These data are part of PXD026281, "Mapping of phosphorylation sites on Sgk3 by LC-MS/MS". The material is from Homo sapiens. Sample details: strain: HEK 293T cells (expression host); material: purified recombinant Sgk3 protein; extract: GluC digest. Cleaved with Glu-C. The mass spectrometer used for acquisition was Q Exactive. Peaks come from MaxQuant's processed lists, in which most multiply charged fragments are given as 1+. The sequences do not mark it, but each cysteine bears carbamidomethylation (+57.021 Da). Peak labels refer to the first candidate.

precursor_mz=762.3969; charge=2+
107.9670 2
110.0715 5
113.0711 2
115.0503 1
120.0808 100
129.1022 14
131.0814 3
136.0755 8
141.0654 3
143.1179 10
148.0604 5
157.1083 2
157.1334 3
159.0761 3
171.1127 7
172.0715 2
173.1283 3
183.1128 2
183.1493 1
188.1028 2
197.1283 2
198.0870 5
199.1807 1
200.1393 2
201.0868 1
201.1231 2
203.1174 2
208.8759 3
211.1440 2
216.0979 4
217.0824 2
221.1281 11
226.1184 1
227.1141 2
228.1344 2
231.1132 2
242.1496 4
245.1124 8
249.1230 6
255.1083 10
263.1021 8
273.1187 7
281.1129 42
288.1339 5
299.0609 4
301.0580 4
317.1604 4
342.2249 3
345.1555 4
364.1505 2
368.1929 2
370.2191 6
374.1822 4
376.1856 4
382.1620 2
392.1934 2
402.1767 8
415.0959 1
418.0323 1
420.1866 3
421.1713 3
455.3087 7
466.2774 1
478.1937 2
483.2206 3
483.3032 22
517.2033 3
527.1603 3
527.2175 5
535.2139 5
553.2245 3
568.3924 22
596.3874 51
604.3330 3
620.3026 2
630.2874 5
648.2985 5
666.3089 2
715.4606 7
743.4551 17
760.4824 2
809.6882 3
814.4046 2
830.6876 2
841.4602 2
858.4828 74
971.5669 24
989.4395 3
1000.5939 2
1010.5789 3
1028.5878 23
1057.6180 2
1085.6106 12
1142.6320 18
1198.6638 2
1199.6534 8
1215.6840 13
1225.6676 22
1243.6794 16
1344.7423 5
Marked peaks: 281.1129 (y2 +FD); 382.1620 (y3 +T); 553.2245 (y6 +GGG); 666.3089 (y7 +L); 370.2191 (b3 +RNV); 483.3032 (b4 +L); 596.3874 (b5 +I); 743.4551 (b6 +F); 858.4828 (b7 +D); 971.5669 (b8 +L); 1028.5878 (b9 +G); 1085.6106 (b10 +G); 1142.6320 (b11 +G); 1243.6794 (b12 +T); 263.1021 (y2-H2O); 364.1505 (y3-H2O); 421.1713 (y4-H2O); 478.1937 (y5-H2O); 535.2139 (y6-H2O); 648.2985 (y7-H2O); 466.2774 (b4-NH3); 841.4602 (b7-NH3); 1010.5789 (b9-H2O); 1225.6676 (b12-H2O); 342.2249 (a3); 455.3087 (a4); 568.3924 (a5); 715.4606 (a6); 1000.5939 (a9); 1057.6180 (a10); 1215.6840 (a12); 115.0503 (internal GG); 131.0814 (internal GT-CO); 141.0654 (internal GT-H2O); 143.1179 (internal LG-CO); 159.0761 (internal GT); 171.1127 (internal LG); 172.0715 (internal GGG); 198.0870 (internal GGT-H2O); 216.0979 (internal GGT); 221.1281 (internal TF-CO); 228.1344 (internal LGG); 231.1132 (internal TF-H2O); 249.1230 (internal TF); 273.1187 (internal GGGT); 376.1856 (internal IFD); 120.0808 (imm. F)
Top candidate: RNVLIFDLGGGTFD
How sure: 99%
PTMs: none | Bonds covered: 10 of 13 | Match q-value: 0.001 | Neutral mass: 1522.779 Da | Termini: one end was not made by the enzyme